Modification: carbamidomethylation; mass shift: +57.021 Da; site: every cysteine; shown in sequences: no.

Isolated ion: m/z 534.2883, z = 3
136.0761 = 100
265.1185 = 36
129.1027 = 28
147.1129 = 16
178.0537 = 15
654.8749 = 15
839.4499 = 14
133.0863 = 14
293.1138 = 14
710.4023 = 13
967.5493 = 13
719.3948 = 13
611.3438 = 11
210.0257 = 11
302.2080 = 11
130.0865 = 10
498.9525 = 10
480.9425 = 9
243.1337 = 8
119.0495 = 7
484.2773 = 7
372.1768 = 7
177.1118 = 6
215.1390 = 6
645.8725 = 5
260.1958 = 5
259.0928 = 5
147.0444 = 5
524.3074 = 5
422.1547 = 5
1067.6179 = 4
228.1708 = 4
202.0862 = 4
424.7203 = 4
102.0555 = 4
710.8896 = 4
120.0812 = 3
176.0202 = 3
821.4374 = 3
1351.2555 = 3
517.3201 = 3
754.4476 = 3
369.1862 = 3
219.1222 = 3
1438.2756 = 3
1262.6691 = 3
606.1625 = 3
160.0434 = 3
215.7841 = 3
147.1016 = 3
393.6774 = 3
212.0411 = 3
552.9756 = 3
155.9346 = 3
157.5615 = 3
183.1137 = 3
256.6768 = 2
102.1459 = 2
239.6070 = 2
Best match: YEEIVKEVSTYIK
Probability correct: 0.99
PTMs: none | Chemical formula: C74H117N15O24 | Theoretical neutral mass: 1599.8396 Da | Mass error: +2.2 ppm | Intensity explained: 68% | Backbone bonds with an ion: 10 of 12 | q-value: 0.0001 | Order taken from the database: I4-V5, T10-Y11
Labelled peaks: 102.0555 immonium E, 129.1027 y1-H2O, 130.0865 y1-NH3, 136.0761 immonium Y, 147.1129 y1, 215.1390 EI-CO internal, 228.1708 VK internal, 243.1337 EI internal, 259.0928 EE internal, 260.1958 y2, 265.1185 a2, 293.1138 b2, 372.1768 EEI internal, 422.1547 b3, 484.2773 y8 2+, 524.3074 y4, 611.3438 y5, 645.8725 y11-H2O 2+, 654.8749 y11 2+, 710.4023 y6, 710.8896 y12-NH3 2+, 719.3948 y12 2+, 821.4374 y7-H2O, 839.4499 y7, 967.5493 y8

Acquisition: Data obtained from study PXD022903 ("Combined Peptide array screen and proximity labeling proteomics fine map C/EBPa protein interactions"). Origin (species): Homo sapiens. Sample details: strain: NB4; material: cells; extract: neutravidin pulldown of biotinylated proteins; method: BioID, label-free DDA, Q Exactive HF-X. Enzymatic digestion was performed using trypsin. Fragmentation by HCD.